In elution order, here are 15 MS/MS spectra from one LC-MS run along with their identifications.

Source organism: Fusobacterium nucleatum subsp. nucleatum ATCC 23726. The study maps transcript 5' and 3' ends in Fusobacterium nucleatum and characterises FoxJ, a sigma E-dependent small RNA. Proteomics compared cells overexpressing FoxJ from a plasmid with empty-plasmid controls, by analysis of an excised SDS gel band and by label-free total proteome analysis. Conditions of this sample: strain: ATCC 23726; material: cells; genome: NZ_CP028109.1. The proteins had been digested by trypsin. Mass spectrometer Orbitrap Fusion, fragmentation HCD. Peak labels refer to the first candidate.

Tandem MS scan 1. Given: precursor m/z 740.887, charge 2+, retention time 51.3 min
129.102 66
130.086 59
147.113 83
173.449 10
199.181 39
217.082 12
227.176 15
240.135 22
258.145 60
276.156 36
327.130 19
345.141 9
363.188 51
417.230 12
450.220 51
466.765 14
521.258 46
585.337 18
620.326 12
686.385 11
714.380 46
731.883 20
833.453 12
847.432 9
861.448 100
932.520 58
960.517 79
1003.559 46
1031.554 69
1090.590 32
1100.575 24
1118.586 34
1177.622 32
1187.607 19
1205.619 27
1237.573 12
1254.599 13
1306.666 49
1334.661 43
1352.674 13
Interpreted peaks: 147.113: y1 +K, 276.156: y2 +E, 363.188: y3 +S, 450.220: y4 +S, 521.258: y5 +A, 620.326: y6 +V, 1254.599: y11, 227.176: b2 +II, 585.337: b5 +SRD, 714.380: b6 +E, 861.448: b7 +F, 960.517: b8 +V, 1031.554: b9 +A, 1118.586: b10 +S, 1205.619: b11 +S, 1334.661: b12 +E, 129.102: y1-H2O, 130.086: y1-NH3, 258.145: y2-H2O, 1237.573: y11-NH3, 1100.575: b10-H2O, 1187.607: b11-H2O, 199.181: a2, 686.385: a6, 833.453: a7, 932.520: a8, 1003.559: a9, 1090.590: a10, 1177.622: a11, 1306.666: a12, 731.883: prec-H2O^2+, 217.082: int. SE
Suggested sequence: IISRDEFVASSEK
Reliability: 99%
Lower-ranked matches: none close

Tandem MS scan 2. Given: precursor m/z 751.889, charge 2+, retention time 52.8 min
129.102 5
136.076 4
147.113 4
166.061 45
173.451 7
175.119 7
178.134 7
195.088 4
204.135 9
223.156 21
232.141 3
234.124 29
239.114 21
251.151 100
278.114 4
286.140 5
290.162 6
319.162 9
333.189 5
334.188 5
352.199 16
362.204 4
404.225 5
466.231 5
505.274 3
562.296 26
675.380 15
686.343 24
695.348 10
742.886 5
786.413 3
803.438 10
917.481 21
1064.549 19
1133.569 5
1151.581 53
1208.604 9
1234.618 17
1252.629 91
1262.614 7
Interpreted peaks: 175.119: y1 +R, 232.141: y2 +G, 333.189: y3 +T, 404.225: y4 +A, 505.274: y5 +T, 562.296: y6 +G, 675.380: y7 +I, 803.438: y8 +Q, 917.481: y9 +N, 1064.549: y10 +F, 1151.581: y11 +S, 1252.629: y12 +T, 695.348: y13^2+ +H, 251.151: b2 +IH, 352.199: b3 +T, 786.413: y8-NH3, 1133.569: y11-H2O, 1234.618: y12-H2O, 686.343: y13-H2O^2+, 334.188: b3-H2O, 223.156: a2, 742.886: prec-H2O^2+, 239.114: int. HT
Suggested sequence: IHTSFNQIGTATGR
Reliability: 99%
Lower-ranked matches: none close

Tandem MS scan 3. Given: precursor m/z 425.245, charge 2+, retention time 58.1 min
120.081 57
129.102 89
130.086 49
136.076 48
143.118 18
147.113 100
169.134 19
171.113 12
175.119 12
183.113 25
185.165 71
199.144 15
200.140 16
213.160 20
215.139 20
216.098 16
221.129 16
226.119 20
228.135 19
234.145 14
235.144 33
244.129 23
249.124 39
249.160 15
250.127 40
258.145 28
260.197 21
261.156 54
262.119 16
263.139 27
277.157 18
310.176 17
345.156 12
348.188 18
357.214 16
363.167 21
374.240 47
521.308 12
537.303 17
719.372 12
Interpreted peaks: 147.113: y1 +K, 260.197: y2 +L, 374.240: y3 +N, 521.308: y4 +F, 261.156: y4^2+, 228.135: b2 +IN, 129.102: y1-H2O, 130.086: y1-NH3, 357.214: y3-NH3, 719.372: y6-NH3, 200.140: a2, 345.156: int. NTF-H2O, 363.167: int. NTF, 120.081: imm(F)
Suggested sequence: INTFNLK
Reliability: 98%
Lower-ranked matches: none close

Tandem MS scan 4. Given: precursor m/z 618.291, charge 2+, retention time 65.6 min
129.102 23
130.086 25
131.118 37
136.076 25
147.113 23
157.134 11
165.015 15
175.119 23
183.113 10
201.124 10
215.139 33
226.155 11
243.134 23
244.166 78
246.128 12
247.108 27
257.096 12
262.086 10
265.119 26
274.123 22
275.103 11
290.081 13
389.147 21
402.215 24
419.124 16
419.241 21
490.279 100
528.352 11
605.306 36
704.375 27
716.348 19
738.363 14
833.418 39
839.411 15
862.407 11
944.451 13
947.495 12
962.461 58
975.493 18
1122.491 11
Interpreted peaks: 175.119: y1 +R, 419.241: y3 +PF, 490.279: y4 +A, 605.306: y5 +D, 704.375: y6 +V, 833.418: y7 +E, 962.461: y8 +E, 1122.491: y9 +C(+57.02), 274.123: b2 +LC(+57.02), 402.215: y3-NH3, 944.451: y8-H2O, 246.128: a2, 262.086: int. C(+57.02)E-CO, 290.081: int. C(+57.02)E, 419.124: int. C(+57.02)EE
Suggested sequence: LC(+57.02)EEVDAPFR
Reliability: 99%
Lower-ranked matches: none close

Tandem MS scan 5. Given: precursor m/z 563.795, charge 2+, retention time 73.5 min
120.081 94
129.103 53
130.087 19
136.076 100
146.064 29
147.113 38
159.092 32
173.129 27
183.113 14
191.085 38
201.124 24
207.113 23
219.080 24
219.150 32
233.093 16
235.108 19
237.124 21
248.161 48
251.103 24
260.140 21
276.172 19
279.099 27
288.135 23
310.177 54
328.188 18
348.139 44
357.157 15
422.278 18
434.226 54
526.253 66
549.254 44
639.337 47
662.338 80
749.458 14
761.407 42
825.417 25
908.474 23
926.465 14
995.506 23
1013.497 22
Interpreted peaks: 147.113: y1 +K, 310.177: y2 +Y, 526.253: y4 +SE, 639.337: y5 +I, 825.417: y6 +W, 926.465: y7 +T, 1013.497: y8 +S, 201.124: b2 +IS, 129.103: y1-H2O, 130.087: y1-NH3, 183.113: b2-H2O, 173.129: a2, 136.076: imm(Y), 159.092: imm(W)
Suggested sequence: ISTWISEYK
Reliability: 99%
Lower-ranked matches: none close
Likely co-fragmented peptide: MSFVLDGETK [z=2] - 219.080: b2, 248.161: y2, 434.226: y4, 549.254: y5, 662.338: y6, 761.407: y7, 908.474: y8, 995.506: y9

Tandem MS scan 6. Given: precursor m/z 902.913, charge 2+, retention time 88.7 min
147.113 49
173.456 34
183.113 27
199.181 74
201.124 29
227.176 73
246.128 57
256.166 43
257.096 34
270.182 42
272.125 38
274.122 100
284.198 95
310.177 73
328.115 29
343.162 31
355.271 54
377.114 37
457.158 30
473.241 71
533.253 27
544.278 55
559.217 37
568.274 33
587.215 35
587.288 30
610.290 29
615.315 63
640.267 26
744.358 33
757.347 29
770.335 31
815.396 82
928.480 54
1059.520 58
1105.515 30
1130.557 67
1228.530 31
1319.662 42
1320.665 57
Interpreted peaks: 147.113: y1 +K, 310.177: y2 +Y, 473.241: y3 +Y, 544.278: y4 +A, 615.315: y5 +A, 744.358: y6 +E, 815.396: y7 +A, 928.480: y8 +I, 1059.520: y9 +M, 1130.557: y10 +A, 274.122: b2 +LC(+57.02), 587.215: b5-NH3, 246.128: a2, 272.125: int. AEA, 343.162: int. AEAA, 377.114: int. C(+57.02)TD
Suggested sequence: LC(+57.02)TDNAAMIAEAAYYK
Reliability: 99%
Lower-ranked matches: none close

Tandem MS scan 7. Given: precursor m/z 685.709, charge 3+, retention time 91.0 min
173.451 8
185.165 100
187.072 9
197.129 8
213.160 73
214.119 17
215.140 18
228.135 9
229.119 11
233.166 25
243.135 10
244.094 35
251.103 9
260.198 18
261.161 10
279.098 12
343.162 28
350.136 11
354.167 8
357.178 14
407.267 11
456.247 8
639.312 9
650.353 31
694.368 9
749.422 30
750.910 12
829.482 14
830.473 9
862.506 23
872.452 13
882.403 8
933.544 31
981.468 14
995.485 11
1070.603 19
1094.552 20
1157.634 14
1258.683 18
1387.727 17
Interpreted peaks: 260.198: y2 +IK, 407.267: y3 +F, 650.353: y6 +GGE, 749.422: y7 +V, 862.506: y8 +I, 933.544: y9 +A, 1070.603: y10 +H, 1157.634: y11 +S, 1258.683: y12 +T, 1387.727: y13 +E, 694.368: y13^2+, 750.910: y14^2+ +I, 872.452: y16^2+ +NE, 213.160: b2 +VL, 185.165: a2, 187.072: int. GE, 214.119: int. VN, 215.140: int. EI-CO, 233.166: int. FI-CO, 243.135: int. EI, 244.094: int. NE, 261.161: int. FI, 343.162: int. VNE, 357.178: int. NEI, 456.247: int. LVNE
Suggested sequence: VLVNEIETSHAIVGGEFIK
Reliability: 99%
Lower-ranked matches: none close

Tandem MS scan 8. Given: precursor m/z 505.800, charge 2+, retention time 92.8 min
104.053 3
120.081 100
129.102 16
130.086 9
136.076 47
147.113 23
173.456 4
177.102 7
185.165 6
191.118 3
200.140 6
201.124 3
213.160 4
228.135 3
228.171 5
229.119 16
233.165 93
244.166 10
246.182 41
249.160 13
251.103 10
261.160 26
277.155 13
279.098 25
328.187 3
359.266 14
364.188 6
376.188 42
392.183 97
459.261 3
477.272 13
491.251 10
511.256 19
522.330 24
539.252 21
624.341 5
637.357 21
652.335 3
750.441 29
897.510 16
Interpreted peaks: 147.113: y1 +K, 246.182: y2 +V, 359.266: y3 +I, 522.330: y4 +Y, 637.357: y5 +D, 750.441: y6 +I, 897.510: y7 +F, 261.160: b2 +IF, 652.335: b5 +IDY, 129.102: y1-H2O, 130.086: y1-NH3, 228.171: y2-H2O, 233.165: a2, 624.341: a5, 185.165: int. IV-CO, 201.124: int. ID-CO, 213.160: int. IV, 229.119: int. ID, 249.160: int. YI-CO, 251.103: int. DY-CO, 277.155: int. YI, 279.098: int. DY, 376.188: int. FID, 392.183: int. IDY, 491.251: int. DYIV, 539.252: int. FIDY, 120.081: imm(F), 136.076: imm(Y)
Suggested sequence: IFIDYIVK
Reliability: 99%
Lower-ranked matches: none close

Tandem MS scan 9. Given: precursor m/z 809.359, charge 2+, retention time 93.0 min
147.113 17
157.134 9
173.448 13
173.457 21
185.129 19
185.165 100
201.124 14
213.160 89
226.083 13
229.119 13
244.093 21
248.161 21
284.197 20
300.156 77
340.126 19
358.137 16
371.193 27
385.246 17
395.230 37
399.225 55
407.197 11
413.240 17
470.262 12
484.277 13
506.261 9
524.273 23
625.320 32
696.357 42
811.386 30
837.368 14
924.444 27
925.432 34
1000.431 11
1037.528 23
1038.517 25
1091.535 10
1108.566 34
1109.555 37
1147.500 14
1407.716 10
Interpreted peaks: 147.113: y1 +K, 407.197: y3 +ME, 837.368: y7, 1000.431: y8 +Y, 1147.500: y9 +F, 244.093: b2 +EN, 358.137: b3 +N, 226.083: b2-H2O, 340.126: b3-H2O
Suggested sequence: ENNIFYSVEDMEK
Reliability: 90%
Lower-ranked matches: none close

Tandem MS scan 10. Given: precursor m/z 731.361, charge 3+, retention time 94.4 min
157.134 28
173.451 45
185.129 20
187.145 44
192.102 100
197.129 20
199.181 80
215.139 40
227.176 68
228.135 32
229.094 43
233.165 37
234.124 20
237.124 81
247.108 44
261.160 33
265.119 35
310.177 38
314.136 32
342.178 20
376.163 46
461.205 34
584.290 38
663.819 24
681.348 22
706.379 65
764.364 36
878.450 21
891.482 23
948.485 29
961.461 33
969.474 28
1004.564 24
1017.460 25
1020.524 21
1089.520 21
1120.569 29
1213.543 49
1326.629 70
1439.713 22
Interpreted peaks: 310.177: y2 +YK, 681.348: y5 +EEL, 969.474: y7 +C(+57.02)K, 1213.543: y9 +ED, 1326.629: y10 +L, 663.819: y10^2+, 1439.713: y11 +I, 265.119: b2 +YT, 247.108: b2-H2O, 237.124: a2, 342.178: int. LNN, 376.163: int. NNF
Suggested sequence: YTLNNFILEDC(+57.02)KEELYK
Reliability: 90%
Lower-ranked matches: none close

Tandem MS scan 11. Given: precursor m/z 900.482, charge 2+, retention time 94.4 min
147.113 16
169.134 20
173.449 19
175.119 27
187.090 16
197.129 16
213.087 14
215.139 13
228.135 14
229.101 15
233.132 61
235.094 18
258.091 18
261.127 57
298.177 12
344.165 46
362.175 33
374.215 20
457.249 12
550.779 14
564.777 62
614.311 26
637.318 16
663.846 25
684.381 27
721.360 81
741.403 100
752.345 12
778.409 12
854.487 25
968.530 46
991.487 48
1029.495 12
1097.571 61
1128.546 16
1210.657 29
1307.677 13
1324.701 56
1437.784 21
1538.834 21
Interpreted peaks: 175.119: y1 +R, 374.215: y3 +AQ, 684.381: y6 +PNV, 741.403: y7 +G, 854.487: y8 +I, 968.530: y9 +N, 1097.571: y10 +E, 1210.657: y11 +L, 1324.701: y12 +N, 1437.784: y13 +I, 1538.834: y14 +T, 261.127: b2 +M(+15.99)I, 362.175: b3 +T, 1307.677: y12-NH3, 197.129: b2-CH4SO, 298.177: b3-CH4SO, 344.165: b3-H2O, 457.249: b4-H2O, 233.132: a2, 215.139: int. IT, 228.135: int. IN
Suggested sequence: M(+15.99)ITINLENIGPNVAQR at M+1
Reliability: 90%
Lower-ranked matches: none close

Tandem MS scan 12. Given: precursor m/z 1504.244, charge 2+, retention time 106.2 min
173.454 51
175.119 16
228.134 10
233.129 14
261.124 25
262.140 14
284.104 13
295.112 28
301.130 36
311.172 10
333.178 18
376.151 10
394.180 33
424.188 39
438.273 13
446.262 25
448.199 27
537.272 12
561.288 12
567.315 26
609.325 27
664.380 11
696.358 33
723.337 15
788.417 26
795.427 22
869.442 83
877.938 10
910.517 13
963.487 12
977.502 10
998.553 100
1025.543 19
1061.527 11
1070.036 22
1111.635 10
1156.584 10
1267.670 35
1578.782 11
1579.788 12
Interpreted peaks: 262.140: y2 +DK, 333.178: y3 +A, 446.262: y4 +L, 609.325: y5 +Y, 869.442: y7 +PY, 301.130: b2 +WN, 448.199: b3 +F, 561.288: b4 +L, 977.502: b7 +PYR, 877.938: b15^2+, 1070.036: b19^2+, 284.104: b2-NH3, 1061.527: b19-NH3^2+, 376.151: int. DPY, 424.188: int. PYY, 537.272: int. PYYL, 723.337: int. PYYLAD
Suggested sequence: WNFLPYRPGLVGGHC(+57.02)IGVDPYYLADK
Reliability: 90%
Lower-ranked matches: none close

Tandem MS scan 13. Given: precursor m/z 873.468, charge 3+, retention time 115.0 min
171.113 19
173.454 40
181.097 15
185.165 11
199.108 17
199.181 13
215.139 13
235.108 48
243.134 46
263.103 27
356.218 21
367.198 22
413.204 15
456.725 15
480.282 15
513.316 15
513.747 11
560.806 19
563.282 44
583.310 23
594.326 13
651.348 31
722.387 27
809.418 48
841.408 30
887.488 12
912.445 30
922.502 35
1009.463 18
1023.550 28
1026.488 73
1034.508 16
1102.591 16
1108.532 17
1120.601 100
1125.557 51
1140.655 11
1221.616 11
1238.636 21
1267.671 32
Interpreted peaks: 367.198: y3 +GYK, 480.282: y4 +I, 594.326: y5 +N, 651.348: y6 +G, 722.387: y7 +A, 809.418: y8 +S, 922.502: y9 +L, 1023.550: y10 +T, 1120.601: y11 +P, 560.806: y11^2+, 1267.671: y12 +F, 583.310: b6, 841.408: b9 +SGN, 912.445: b10 +A, 1026.488: b11 +N, 1125.557: b12 +V, 1238.636: b13 +L, 1102.591: y11-H2O, 1009.463: b11-NH3, 1108.532: b12-NH3, 1221.616: b13-NH3, 171.113: int. IG, 181.097: int. PT-H2O, 199.108: int. PT, 215.139: int. TL, 413.204: int. PLSD
Suggested sequence: APLSDVSGNANVLIFPTLSAGNIGYK
Reliability: 98%
Lower-ranked matches: none close

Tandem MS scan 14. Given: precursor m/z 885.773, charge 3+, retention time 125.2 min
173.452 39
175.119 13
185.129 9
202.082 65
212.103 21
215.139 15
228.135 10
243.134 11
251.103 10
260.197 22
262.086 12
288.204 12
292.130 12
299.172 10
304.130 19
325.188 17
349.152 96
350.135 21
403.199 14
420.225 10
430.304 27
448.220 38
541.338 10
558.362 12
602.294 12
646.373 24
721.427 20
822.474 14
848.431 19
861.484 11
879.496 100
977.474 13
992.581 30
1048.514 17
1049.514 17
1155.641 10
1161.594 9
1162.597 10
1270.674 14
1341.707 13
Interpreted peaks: 260.197: y2 +IK, 430.304: y4 +GI, 558.362: y5 +Q, 721.427: y6 +Y, 822.474: y7 +T, 879.496: y8 +G, 992.581: y9 +L, 1155.641: y10 +Y, 1270.674: y11 +D, 1341.707: y12 +A, 202.082: b2 +SN, 349.152: b3 +F, 448.220: b4 +V, 541.338: y5-NH3, 861.484: y8-H2O, 420.225: a4, 215.139: int. IT, 262.086: int. TC(+57.02), 292.130: int. YQ, 299.172: int. QGI, 350.135: int. YAD
Suggested sequence: SNFVITC(+57.02)ESLYADYLGTYQGIIK
Reliability: 99%
Lower-ranked matches: none close

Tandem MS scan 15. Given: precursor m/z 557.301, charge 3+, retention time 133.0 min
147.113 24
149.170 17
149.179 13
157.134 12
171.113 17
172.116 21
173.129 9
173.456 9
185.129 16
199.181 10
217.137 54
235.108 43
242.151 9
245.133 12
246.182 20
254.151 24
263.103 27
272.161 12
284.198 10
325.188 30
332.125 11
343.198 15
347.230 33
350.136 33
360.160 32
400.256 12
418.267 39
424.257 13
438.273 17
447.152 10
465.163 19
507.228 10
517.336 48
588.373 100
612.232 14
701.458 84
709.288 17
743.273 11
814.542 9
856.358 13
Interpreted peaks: 147.113: y1 +K, 246.182: y2 +V, 347.230: y3 +T, 418.267: y4 +A, 517.336: y5 +V, 588.373: y6 +A, 701.458: y7 +I, 814.542: y8 +I, 245.133: b2 +MI, 360.160: b3 +D, 507.228: b4 +F, 709.288: b6 +SD, 856.358: b7 +F, 400.256: y4-H2O, 217.137: a2, 157.134: int. IA-CO, 171.113: int. AV, 185.129: int. IA, 235.108: int. FS, 242.151: int. AVA, 254.151: int. VAT-H2O, 263.103: int. DF, 272.161: int. VAT, 284.198: int. IAV, 332.125: int. DFS-H2O, 343.198: int. AVAT, 350.136: int. DFS, 465.163: int. DFSD
Suggested sequence: MIDFSDFIIAVATVK
Reliability: 99%
Lower-ranked matches: none close